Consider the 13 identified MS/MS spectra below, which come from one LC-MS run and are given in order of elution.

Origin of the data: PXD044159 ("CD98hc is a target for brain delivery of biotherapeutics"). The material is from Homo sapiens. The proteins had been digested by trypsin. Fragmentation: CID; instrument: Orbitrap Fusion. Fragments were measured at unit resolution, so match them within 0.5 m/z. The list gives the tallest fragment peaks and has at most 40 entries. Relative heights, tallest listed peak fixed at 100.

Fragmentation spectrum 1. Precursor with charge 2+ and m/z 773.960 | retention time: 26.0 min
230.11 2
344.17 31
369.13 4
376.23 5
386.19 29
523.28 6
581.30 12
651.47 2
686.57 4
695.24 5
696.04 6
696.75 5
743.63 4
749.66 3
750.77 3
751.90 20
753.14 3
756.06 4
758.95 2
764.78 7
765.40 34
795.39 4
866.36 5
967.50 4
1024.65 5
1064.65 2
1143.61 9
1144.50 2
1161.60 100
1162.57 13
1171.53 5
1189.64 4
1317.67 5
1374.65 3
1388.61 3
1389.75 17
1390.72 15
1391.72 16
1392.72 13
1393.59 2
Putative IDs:
- [+229.1629]-RPPTAGSQFK[+229.1629]	confident, 99%
Intensity explained: 48%; Neutral mass: 1545.905 Da
Peaks accounted for: y1 (376.23) | y2 (523.28) | y3 (651.47) | y5 (795.39) | y6 (866.36) | y7 (967.50) | y8 (1064.65) | y9 (1161.60) | y9(2+) (581.30) | b1 (386.19) | b8 (1024.65) | b9 (1171.53) | y9-H2O or a9 (1143.61) | y9+i (1162.57)

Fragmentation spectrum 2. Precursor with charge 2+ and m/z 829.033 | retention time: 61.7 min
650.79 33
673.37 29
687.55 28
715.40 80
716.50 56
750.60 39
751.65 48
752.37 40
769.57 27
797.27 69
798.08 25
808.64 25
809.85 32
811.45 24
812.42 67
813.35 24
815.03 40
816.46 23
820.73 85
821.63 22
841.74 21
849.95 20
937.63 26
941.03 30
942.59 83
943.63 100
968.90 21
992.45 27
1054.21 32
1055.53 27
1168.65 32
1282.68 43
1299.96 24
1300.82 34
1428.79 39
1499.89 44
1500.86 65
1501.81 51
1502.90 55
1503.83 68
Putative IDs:
- [+229.1629]-QK[+229.1629]PELLNK[+229.1629]	fairly confident, 95%
Intensity explained: 18%; Neutral mass: 1656.051 Da
Peaks accounted for: y6 (942.59) | y7 (1299.96) | b2 (715.40) | b3 (812.42) | a2 (687.55) | b3+i (813.35)

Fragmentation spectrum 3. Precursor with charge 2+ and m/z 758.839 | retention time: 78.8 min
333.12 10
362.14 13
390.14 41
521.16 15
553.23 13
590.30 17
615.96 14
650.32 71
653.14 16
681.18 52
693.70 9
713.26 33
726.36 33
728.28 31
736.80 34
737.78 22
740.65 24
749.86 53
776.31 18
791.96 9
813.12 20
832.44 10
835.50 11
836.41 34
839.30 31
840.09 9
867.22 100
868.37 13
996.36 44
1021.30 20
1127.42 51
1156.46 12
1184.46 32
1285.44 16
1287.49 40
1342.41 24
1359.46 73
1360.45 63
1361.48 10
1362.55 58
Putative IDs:
- [+229.1629]-C[+57.0215]MC[+57.0215]WPGYTGR	confident, 99%
Intensity explained: 55%; Neutral mass: 1515.663 Da
Peaks accounted for: y3 (333.12) | y5 (553.23) | y6 (650.32) | y7 (836.41) | y8 (996.36) | y9 (1127.42) | b1 (390.14) | b2 (521.16) | b3 (681.18) | b4 (867.22) | b6 (1021.30) | b7 (1184.46) | b8 (1285.44) | b9 (1342.41) | a1 (362.14) | a3 (653.14) | a4 (839.30) | a7 (1156.46) | precursor-H2O(2+) (749.86) | b4+i (868.37)

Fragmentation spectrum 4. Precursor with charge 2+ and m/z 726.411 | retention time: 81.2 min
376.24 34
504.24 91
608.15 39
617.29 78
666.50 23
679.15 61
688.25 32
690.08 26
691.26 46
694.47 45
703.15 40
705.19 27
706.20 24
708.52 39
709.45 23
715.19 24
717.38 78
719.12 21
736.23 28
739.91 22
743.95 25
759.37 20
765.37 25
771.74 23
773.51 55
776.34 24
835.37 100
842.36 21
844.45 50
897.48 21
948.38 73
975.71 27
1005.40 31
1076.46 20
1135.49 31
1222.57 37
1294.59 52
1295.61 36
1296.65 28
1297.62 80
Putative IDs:
- [+229.1629]-SC[+57.0215]MAGVLGAK[+229.1629]	confident, 99%
Intensity explained: 49%; Neutral mass: 1450.807 Da
Peaks accounted for: y1 (376.24) | y3 (504.24) | y4 (617.29) | y6 (773.51) | y7 (844.45) | y9 (1135.49) | b3 (608.15) | b4 (679.15) | b5 (736.23) | b6 (835.37) | b7 (948.38) | b8 (1005.40) | b9 (1076.46) | precursor-H2O(2+) (717.38)

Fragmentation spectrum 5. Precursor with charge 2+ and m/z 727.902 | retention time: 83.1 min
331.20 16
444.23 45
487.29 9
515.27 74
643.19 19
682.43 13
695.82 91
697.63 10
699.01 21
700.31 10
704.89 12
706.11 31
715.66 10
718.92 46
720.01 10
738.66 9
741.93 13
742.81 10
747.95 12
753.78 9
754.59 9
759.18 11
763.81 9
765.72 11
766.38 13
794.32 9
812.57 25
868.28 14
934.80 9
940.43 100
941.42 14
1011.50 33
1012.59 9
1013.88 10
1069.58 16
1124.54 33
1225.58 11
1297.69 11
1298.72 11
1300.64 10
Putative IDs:
- [+229.1629]-TLAPSLPC[+57.0215]PGGR	confident, 99%
Intensity explained: 52%; Neutral mass: 1453.789 Da
Peaks accounted for: y6 (643.19) | y9 (940.43) | y10 (1011.50) | y11 (1124.54) | b1 (331.20) | b2 (444.23) | b3 (515.27) | b6 (812.57) | b8 (1069.58) | a3 (487.29) | precursor-H2O(2+) (718.92) | y9+i (941.42) | y10+i (1012.59)

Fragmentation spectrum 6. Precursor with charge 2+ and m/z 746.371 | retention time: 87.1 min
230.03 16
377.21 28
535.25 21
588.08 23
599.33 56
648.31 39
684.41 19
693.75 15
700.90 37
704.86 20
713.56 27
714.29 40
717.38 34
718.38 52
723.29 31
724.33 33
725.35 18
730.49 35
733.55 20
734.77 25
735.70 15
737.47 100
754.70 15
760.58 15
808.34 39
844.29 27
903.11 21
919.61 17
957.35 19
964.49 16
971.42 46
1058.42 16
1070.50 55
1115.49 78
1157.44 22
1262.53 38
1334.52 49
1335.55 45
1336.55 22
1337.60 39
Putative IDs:
- [+229.1629]-FGTIC[+57.0215]YVSC[+57.0215]R	confident, 99%
Intensity explained: 40%; Neutral mass: 1490.727 Da
Peaks accounted for: y5 (684.41) | y6 (844.29) | y7 (957.35) | y8 (1058.42) | y9 (1115.49) | b1 (377.21) | b3 (535.25) | b4 (648.31) | b5 (808.34) | b6 (971.42) | b7 (1070.50) | b8 (1157.44) | precursor-H2O(2+) (737.47)

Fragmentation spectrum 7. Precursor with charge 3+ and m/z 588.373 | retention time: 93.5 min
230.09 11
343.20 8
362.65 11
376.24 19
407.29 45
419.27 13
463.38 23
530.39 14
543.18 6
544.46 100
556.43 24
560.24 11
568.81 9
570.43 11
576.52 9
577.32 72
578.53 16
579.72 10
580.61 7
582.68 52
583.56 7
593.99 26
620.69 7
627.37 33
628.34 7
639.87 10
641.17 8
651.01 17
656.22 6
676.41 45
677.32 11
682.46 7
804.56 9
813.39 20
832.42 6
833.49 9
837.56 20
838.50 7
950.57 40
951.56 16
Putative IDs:
- [+229.1629]-AAIAAPILHVNSK[+229.1629]	fairly confident, 90%
Intensity explained: 79%; Neutral mass: 1762.097 Da
Peaks accounted for: y1 (376.24) | y2 (463.38) | y3 (577.32) | y4 (676.41) | y5 (813.39) | y5(2+) (407.29) | y8(2+) (568.81) | y10(2+) (639.87) | b4 (556.43) | b5 (627.37) | b6(2+) (362.65) | b7 (837.56) | b7(2+) (419.27) | b8 (950.57) | b9(2+) (544.46) | b10(2+) (593.99) | b11(2+) (651.01) | precursor-H2O(3+) (582.68) | b5+i (628.34) | y4+i (677.32) | b7+i (838.50) | b8+i (951.56)

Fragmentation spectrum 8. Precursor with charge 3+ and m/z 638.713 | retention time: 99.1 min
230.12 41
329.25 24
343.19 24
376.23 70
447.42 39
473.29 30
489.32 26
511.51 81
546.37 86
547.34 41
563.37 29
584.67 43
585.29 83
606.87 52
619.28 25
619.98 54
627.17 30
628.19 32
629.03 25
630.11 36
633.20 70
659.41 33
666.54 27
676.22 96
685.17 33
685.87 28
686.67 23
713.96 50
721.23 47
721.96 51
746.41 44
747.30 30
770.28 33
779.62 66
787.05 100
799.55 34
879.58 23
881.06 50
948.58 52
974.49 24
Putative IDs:
- [+229.1629]-IVAEHNQFSLGIK[+229.1629]	confident, 99%
Intensity explained: 36%; Neutral mass: 1913.117 Da
Peaks accounted for: y1 (376.23) | y2 (489.32) | y3 (546.37) | y4 (659.41) | y5 (746.41) | b1 (343.19) | b8(2+) (585.29) | b9(2+) (628.19) | b10(2+) (685.17) | b12(2+) (770.28) | b9-H2O(2+) (619.28) | y6(2+) or b6(2+) (447.42) | y7(2+) or b7(2+) (511.51) | y3+i (547.34)

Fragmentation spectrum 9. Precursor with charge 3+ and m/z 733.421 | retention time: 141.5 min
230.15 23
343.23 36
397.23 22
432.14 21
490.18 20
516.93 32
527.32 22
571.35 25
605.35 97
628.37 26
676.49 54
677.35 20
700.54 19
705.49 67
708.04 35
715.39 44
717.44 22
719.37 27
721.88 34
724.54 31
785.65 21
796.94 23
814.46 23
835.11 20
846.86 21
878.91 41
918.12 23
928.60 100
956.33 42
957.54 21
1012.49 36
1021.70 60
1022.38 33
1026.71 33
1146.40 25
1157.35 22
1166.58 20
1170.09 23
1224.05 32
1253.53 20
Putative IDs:
- [+229.1629]-IVEGISQPIWLVSDTRR	confident, 99%
Intensity explained: 35%; Neutral mass: 2197.241 Da
Peaks accounted for: y3 (432.14) | y8(2+) (516.93) | y14(2+) (814.46) | y15(2+) (878.91) | y16(2+) (928.60) | b1 (343.23) | b3 (571.35) | b4 (628.37) | b7 (956.33) | b8(2+) (527.32) | b9 (1166.58) | b16(2+) (1012.49) | b11-H2O(2+) (724.54)

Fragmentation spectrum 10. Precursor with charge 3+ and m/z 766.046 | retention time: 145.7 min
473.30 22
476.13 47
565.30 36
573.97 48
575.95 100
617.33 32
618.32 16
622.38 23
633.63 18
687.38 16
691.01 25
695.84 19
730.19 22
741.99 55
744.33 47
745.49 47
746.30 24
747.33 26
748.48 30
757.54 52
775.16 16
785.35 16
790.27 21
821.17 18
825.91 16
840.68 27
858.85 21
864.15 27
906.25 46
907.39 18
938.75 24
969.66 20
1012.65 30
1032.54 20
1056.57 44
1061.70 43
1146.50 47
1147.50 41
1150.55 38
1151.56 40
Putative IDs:
- [+229.1629]-LC[+57.0215]QIC[+57.0215]QNPFC[+57.0215]EPVFVR	fairly confident, 90%
Intensity explained: 42%; Neutral mass: 2295.116 Da
Peaks accounted for: y5 (617.33) | y7 (906.25) | y9 (1150.55) | y9(2+) (575.95) | b4 (744.33) | b6 (1032.54) | b7 (1146.50) | b8(2+) (622.38) | b9(2+) (695.84) | b11(2+) (840.68) | b13(2+) (938.75) | b15(2+) (1061.70) | y5+i (618.32) | y7+i (907.39) | b7+i (1147.50)

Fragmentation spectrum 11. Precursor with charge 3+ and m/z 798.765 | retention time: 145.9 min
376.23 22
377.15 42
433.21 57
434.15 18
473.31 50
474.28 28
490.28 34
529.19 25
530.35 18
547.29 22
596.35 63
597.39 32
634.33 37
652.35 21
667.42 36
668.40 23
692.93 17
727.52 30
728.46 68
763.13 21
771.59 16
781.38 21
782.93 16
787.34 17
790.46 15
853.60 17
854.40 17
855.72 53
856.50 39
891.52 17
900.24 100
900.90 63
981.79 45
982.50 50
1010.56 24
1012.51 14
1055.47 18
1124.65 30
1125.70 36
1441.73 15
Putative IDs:
- [+229.1629]-GQGLLDQISNQASWAYGK[+229.1629]	fairly confident, 90%
Intensity explained: 38%; Neutral mass: 2393.273 Da
Peaks accounted for: y1 (376.23) | y2 (433.21) | y3 (596.35) | y4 (667.42) | y5 (853.60) | y11(2+) (727.52) | b13(2+) (771.59) | b15(2+) (900.24) | b16(2+) (981.79) | b14-H2O(2+) (855.72) | y2+i (434.15) | y3+i (597.39)

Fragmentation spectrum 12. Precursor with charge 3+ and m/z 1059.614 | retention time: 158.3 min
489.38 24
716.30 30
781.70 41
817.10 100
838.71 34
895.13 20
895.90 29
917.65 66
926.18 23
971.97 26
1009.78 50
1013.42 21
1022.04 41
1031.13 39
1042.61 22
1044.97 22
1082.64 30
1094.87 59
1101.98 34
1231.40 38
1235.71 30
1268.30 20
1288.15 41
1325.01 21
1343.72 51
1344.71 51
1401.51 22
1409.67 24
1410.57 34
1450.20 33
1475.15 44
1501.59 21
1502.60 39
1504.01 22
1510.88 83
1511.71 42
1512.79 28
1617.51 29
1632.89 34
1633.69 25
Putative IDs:
- [+229.1629]-EVANAVVRPLGQVLGTPSVAGSENLLK[+229.1629]	fairly confident, 90%
Intensity explained: 37%; Neutral mass: 3175.820 Da
Peaks accounted for: y2 (489.38) | y4 (716.30) | y11 (1343.72) | y24(2+) (1325.01) | y26(2+) (1409.67) | b14(2+) (838.71) | b16(2+) (917.65) | b18(2+) (1009.78) | b20(2+) (1094.87) | b23(2+) (1231.40) | b24(2+) (1288.15) | b25(2+) (1344.71) | b26(2+) (1401.51) | y8-H2O (1042.61)

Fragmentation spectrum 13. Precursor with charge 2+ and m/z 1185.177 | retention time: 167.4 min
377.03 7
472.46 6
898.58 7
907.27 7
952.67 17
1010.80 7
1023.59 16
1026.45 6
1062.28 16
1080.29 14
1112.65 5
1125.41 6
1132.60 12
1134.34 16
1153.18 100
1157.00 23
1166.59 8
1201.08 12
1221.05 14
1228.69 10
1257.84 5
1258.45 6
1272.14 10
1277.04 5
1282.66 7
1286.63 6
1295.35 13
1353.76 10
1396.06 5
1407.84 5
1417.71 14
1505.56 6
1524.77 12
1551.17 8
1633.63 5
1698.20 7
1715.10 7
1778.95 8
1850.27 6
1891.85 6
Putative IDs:
- [+229.1629]-LALQQDLTSM[+15.9949]APGLVIQAVR	fairly confident, 90%
Intensity explained: 15%; Neutral mass: 2368.339 Da
Peaks accounted for: y9 (952.67) | y10 (1023.59) | y12 (1257.84) | y16 (1715.10) | b6 (898.58) | b8 (1112.65) | b11 (1417.71)